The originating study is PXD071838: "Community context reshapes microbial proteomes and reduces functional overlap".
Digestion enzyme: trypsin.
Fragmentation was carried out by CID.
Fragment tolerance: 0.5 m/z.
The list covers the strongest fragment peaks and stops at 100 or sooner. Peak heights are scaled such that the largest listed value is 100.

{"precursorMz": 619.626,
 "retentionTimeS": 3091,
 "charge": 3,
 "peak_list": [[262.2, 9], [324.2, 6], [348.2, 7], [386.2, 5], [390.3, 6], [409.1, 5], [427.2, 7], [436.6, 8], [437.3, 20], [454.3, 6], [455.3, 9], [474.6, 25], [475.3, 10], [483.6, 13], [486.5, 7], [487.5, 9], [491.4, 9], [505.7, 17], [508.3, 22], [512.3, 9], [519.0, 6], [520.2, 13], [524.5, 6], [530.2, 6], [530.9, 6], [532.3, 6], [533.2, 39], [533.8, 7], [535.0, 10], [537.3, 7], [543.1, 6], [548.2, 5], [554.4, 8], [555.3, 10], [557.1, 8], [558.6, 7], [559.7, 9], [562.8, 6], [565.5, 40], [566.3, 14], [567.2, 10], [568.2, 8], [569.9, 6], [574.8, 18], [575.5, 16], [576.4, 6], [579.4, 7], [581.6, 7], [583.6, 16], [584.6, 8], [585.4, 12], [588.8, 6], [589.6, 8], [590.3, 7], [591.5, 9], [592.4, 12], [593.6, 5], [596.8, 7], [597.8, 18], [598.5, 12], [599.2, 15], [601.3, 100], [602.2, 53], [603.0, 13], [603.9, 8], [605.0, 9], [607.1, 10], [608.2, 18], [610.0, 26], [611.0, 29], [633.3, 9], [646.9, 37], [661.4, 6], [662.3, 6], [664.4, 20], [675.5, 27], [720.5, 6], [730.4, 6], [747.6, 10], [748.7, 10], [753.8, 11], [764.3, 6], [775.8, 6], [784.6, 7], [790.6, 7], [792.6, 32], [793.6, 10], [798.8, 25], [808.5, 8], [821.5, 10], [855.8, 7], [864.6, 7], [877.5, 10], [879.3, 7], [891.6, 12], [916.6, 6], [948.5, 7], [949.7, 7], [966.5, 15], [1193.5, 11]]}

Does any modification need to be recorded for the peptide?
No, none.

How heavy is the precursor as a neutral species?
1855.856 Da, which is the difference m/z − 1.00728 multiplied by 3.

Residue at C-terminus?
Lysine, written K.

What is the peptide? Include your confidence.
TQENDGYSAVQVGFVDK (confidence 0.99)

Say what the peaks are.
262.2  y2
508.3  y4
565.5  y5
664.4  y6
792.6  y7
891.6  y8
607.1  y11++
966.5  b9
533.2  b10++
1193.5  b11
646.9  b12++
675.5  b13++
455.3  b4-H2O
566.3  y5 isotope
793.6  y7 isotope

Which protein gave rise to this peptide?
Large ribosomal subunit protein uL3 (rplC, A0A1M5ZRW1, Butyrivibrio fibrisolvens), residues 40 to 56.